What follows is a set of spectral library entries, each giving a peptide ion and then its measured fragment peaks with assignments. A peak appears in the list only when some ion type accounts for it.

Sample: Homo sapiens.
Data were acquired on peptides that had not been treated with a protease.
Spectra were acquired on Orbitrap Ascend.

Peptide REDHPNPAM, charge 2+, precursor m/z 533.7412
```text
[110.0714:8] [imm(H)]
[150.0587:11] [y1]
[221.0966:6] [y2]
[318.1489:27] [y3]
[401.1779:30] [b3]
[479.1876:12] [internal-EDHP]
[538.2357:55] [b4]
[749.3329:100] [b6]
[846.3860:37] [b7]
[917.4213:26] [b8]
```
Match probability: 0.99

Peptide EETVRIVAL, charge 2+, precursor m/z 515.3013
```text
[132.1020:95] [y1]
[203.1389:49] [y2]
[231.0983:17] [a2]
[299.1531:15] [b5-H2O++]
[571.3937:27] [y5]
[597.3001:67] [b5-H2O]
[670.4622:16] [y6]
[710.3856:52] [b6-H2O]
[728.3948:21] [b6]
[771.5087:81] [y7]
[799.4700:21] [a7]
[809.4492:100] [b7-H2O]
[827.4626:45] [b7]
```
Match probability: 0.99

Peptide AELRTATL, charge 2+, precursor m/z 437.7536
```text
[132.1020:21] [y1]
[173.0924:45] [a2]
[201.0874:17] [b2]
[215.1392:5] [y2-H2O]
[233.1499:20] [y2]
[428.7482:5] [prec-H2O++]
[442.2773:4] [a4]
[470.2725:9] [b4]
[543.3249:20] [y5-H2O]
[553.3116:5] [b5-H2O]
[561.3351:19] [y5]
[571.3221:10] [b5]
[614.3632:22] [a6]
[625.3315:4] [b6-NH3]
[642.3577:49] [b6]
[656.4091:18] [y6-H2O]
[674.4203:100] [y6]
[715.4135:17] [a7]
[725.3961:26] [b7-H2O]
[743.4061:52] [b7]
[785.4498:8] [y7-H2O]
[803.4623:19] [y7]
```
Match probability: 0.99

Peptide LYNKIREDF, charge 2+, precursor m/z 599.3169
```text
[120.0809:10] [imm(F)]
[136.0758:49] [imm(Y)]
[166.0868:7] [y1]
[249.1600:33] [a2]
[277.1551:9] [b2]
[391.1985:4] [b3]
[519.2927:4] [b4]
[566.2575:9] [y4]
[590.7988:5] [prec-NH3++]
[679.3409:33] [y5]
[807.4362:32] [y6]
[904.4517:10] [y7-NH3]
[921.4795:100] [y7]
[1032.5511:15] [b8]
[1084.5476:49] [y8]
```
Match probability: 0.99

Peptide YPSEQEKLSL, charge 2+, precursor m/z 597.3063
```text
[132.1023:3] [y1]
[136.0757:19] [imm(Y)]
[201.1239:3] [y2-H2O]
[219.1338:14] [y2]
[233.1284:10] [a2]
[261.1233:5] [b2]
[345.1428:2] [internal-SEQ]
[442.1933:2] [internal-PSEQ]
[460.3130:3] [y4]
[474.1867:2] [internal-SEQE]
[479.2370:3] [b8-H2O++]
[589.3588:3] [y5]
[717.4140:3] [y6]
[734.3008:3] [b6]
[846.4564:4] [y7]
[862.3949:11] [b7]
[915.4764:3] [y8-H2O]
[933.4884:24] [y8]
[957.4719:3] [b8-H2O]
[975.4826:15] [b8]
[1012.5319:7] [y9-H2O]
[1030.5410:69] [y9]
[1062.5153:4] [b9]
[1193.6011:100] [prec]
```
Match probability: 0.99